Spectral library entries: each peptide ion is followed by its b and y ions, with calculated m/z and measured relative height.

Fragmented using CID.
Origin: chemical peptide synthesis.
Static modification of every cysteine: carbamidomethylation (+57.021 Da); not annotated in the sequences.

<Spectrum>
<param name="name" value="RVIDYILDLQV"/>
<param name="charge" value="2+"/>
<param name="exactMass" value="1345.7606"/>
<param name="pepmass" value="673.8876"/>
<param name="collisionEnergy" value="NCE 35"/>
<msms>
  <p mz="246.145" intensity="14" ann="y2"/>
  <p mz="359.229" intensity="10" ann="y3"/>
  <p mz="369.261" intensity="5" ann="b3"/>
  <p mz="380.721" intensity="3" ann="b6(2+)"/>
  <p mz="437.263" intensity="2" ann="b7(2+)"/>
  <p mz="474.256" intensity="14" ann="y4"/>
  <p mz="484.288" intensity="5" ann="b4"/>
  <p mz="494.777" intensity="44" ann="b8(2+)"/>
  <p mz="551.319" intensity="76" ann="b9(2+)"/>
  <p mz="587.340" intensity="41" ann="y5"/>
  <p mz="615.348" intensity="100" ann="b10(2+)"/>
  <p mz="647.351" intensity="16" ann="b5"/>
  <p mz="700.424" intensity="4" ann="y6"/>
  <p mz="760.435" intensity="45" ann="b6"/>
  <p mz="863.487" intensity="2" ann="y7"/>
  <p mz="873.519" intensity="44" ann="b7"/>
  <p mz="978.514" intensity="3" ann="y8"/>
  <p mz="988.546" intensity="47" ann="b8"/>
  <p mz="1101.630" intensity="43" ann="b9"/>
  <p mz="1229.689" intensity="2" ann="b10"/>
</msms>
</Spectrum>

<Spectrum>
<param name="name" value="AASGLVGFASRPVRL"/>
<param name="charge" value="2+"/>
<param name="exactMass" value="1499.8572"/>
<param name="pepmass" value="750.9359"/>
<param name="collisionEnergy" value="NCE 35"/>
<msms>
  <p mz="400.219" intensity="20" ann="b5"/>
  <p mz="484.324" intensity="50" ann="y4"/>
  <p mz="636.383" intensity="10" ann="y12(2+)"/>
  <p mz="679.899" intensity="20" ann="y13(2+)"/>
  <p mz="685.389" intensity="100" ann="b14(2+)"/>
  <p mz="1002.584" intensity="10" ann="y9"/>
  <p mz="1017.548" intensity="50" ann="b11"/>
  <p mz="1213.669" intensity="20" ann="b13"/>
</msms>
</Spectrum>

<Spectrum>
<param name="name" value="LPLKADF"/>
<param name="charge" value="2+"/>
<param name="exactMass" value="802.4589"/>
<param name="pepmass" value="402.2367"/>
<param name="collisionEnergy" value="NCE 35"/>
<msms>
  <p mz="166.086" intensity="5" ann="y1"/>
  <p mz="211.144" intensity="7" ann="b2"/>
  <p mz="319.697" intensity="3" ann="b6(2+)"/>
  <p mz="324.228" intensity="42" ann="b3"/>
  <p mz="345.695" intensity="100" ann="y6(2+)"/>
  <p mz="480.245" intensity="2" ann="y4"/>
  <p mz="593.329" intensity="25" ann="y5"/>
  <p mz="638.387" intensity="6" ann="b6"/>
  <p mz="690.382" intensity="26" ann="y6"/>
</msms>
</Spectrum>

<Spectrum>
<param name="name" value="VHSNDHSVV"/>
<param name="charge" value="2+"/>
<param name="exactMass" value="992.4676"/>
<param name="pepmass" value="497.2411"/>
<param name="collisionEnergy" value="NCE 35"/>
<msms>
  <p mz="217.155" intensity="14" ann="y2"/>
  <p mz="219.608" intensity="18" ann="b4(2+)"/>
  <p mz="221.126" intensity="4" ann="y4(2+)"/>
  <p mz="237.135" intensity="60" ann="b2"/>
  <p mz="277.122" intensity="3" ann="b5(2+)"/>
  <p mz="304.187" intensity="3" ann="y3"/>
  <p mz="324.167" intensity="5" ann="b3"/>
  <p mz="335.661" intensity="1" ann="y6(2+)"/>
  <p mz="345.651" intensity="8" ann="b6(2+)"/>
  <p mz="379.177" intensity="3" ann="y7(2+)"/>
  <p mz="389.167" intensity="35" ann="b7(2+)"/>
  <p mz="438.210" intensity="100" ann="b4"/>
  <p mz="441.246" intensity="62" ann="y4"/>
  <p mz="447.707" intensity="79" ann="y8(2+)"/>
  <p mz="553.237" intensity="5" ann="b5"/>
  <p mz="556.273" intensity="4" ann="y5"/>
  <p mz="670.315" intensity="8" ann="y6"/>
  <p mz="690.295" intensity="17" ann="b6"/>
  <p mz="757.348" intensity="84" ann="y7"/>
  <p mz="777.327" intensity="19" ann="b7"/>
  <p mz="876.396" intensity="1" ann="b8"/>
</msms>
</Spectrum>